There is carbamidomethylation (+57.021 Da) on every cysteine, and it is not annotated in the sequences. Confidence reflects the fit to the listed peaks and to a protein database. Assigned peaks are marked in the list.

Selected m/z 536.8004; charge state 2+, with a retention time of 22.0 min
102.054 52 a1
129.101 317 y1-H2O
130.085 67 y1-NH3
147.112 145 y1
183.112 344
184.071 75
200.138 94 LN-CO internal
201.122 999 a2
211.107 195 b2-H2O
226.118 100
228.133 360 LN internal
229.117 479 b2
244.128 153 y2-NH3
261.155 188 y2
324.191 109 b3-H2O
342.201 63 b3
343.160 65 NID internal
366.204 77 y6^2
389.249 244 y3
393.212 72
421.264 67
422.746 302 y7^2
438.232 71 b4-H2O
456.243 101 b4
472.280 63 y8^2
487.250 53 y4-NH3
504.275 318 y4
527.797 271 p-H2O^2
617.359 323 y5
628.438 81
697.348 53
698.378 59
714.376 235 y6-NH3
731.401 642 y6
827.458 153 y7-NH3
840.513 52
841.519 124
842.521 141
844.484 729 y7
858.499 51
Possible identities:
* EVLNIDKNK	0.99
Modified residues: none
Precursor error: -5.8 ppm
Bonds covered: 8 of 8
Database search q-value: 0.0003
Species: Flavobacterium johnsoniae

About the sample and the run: Source organism: Flavobacterium johnsoniae UW101. Sample details: strain: UW101; material: soluble fraction; extract: SDS-PAGE gel bands, trypsin digest. Digestion enzyme: trypsin. Data were collected on Orbitrap Fusion Lumos.